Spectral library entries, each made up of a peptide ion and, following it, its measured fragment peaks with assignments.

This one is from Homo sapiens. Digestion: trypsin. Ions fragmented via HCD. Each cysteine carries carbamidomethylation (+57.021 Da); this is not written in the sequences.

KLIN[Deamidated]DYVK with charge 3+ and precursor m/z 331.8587
[119.050:7] [129.103:100][y1-H2O] [130.049:1] [130.087:40][y1-NH3] [136.076:71][Y immonium]
[147.044:2] [147.113:50][y1] [157.061:2] [158.045:5] [159.077:1]
[164.141:2] [183.149:2] [185.056:10] [197.165:25] [199.108:4]
[199.181:5][internal LI-CO] [203.067:5][internal N[Deamidated]D-CO] [214.191:3][a2] [224.176:13][b2-H2O] [225.160:9][b2-NH3]
[227.175:2][internal LI] [228.171:7][y2-H2O] [229.119:4][internal IN[Deamidated]] [229.154:2][y2-NH3] [231.062:16][internal N[Deamidated]D]
[233.093:2] [235.144:23][internal YV-CO] [242.187:17][b2] [246.182:32][y2] [251.103:10][internal DY-CO]
[259.213:10] [261.088:1] [263.139:4][internal YV] [279.098:6][internal DY] [292.238:2]
[311.208:4] [320.234:6] [327.276:5][a3] [329.219:2] [330.108:6]
[337.260:19][b3-H2O] [338.247:5][b3-NH3] [344.146:6][internal IN[Deamidated]D] [348.119:5] [355.271:17][b3]
[357.214:2] [366.131:2] [394.125:5][internal N[Deamidated]DY] [409.245:24][y3] [424.293:2]
[429.177:3] [447.188:8] [452.288:4][b4-H2O] [453.274:3][b4-NH3] [470.298:9][b4]
[506.263:5][y4-H2O] [507.260:2] [524.272:17][y4] [567.314:2][b5-H2O] [585.326:4][b5]
[593.289:1] [621.290:5][y5-H2O] [622.285:2] [639.299:6][y5]
Certainty: 99%

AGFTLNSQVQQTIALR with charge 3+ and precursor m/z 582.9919
[110.072:8] [120.082:96][F immonium] [129.067:14][b2] [158.094:10][y1-NH3] [173.130:6]
[175.120:54][y1] [183.114:8] [185.130:9][internal IA] [187.145:23][internal TL-CO] [197.129:11][internal TL-H2O]
[202.084:8][internal NS] [212.104:7] [215.140:12][internal TL] [216.099:26][internal SQ] [228.135:18][internal LN]
[231.114:17][internal FT-H2O] [239.115:6] [240.099:7] [249.125:11][internal FT] [271.178:12][y2-NH3]
[274.016:7] [276.136:12][b3] [284.011:22] [288.136:13][internal GFT-H2O] [288.205:17][y2]
[297.031:9] [306.146:9][internal GFT] [312.131:7][internal NSQ-H2O] [313.116:8] [315.042:32]
[315.168:11][internal LNS] [325.186:9] [330.143:16][internal NSQ] [342.216:16][y3-NH3] [344.199:8]
[359.175:22][b4-H2O] [359.242:77][y3] [377.184:14][b4] [397.733:9] [406.246:17][y7-H2O^2+]
[427.238:9] [429.216:9] [444.265:8] [471.992:11] [472.258:14][b5-H2O]
[472.327:66][y4] [496.997:8] [573.375:100][y5] [587.292:8][b6-NH3] [666.400:7]
[683.424:30][y6-H2O] [684.416:27] [701.435:93][y6] [703.337:10] [784.377:8]
[794.458:15] [801.396:10][b8-H2O] [802.388:14] [811.482:20][y7-H2O] [812.474:31][y7-NH3]
[829.495:52][y7] [910.554:10][y8-H2O] [911.542:11][y8-NH3] [928.563:21][y8]
Certainty: 99%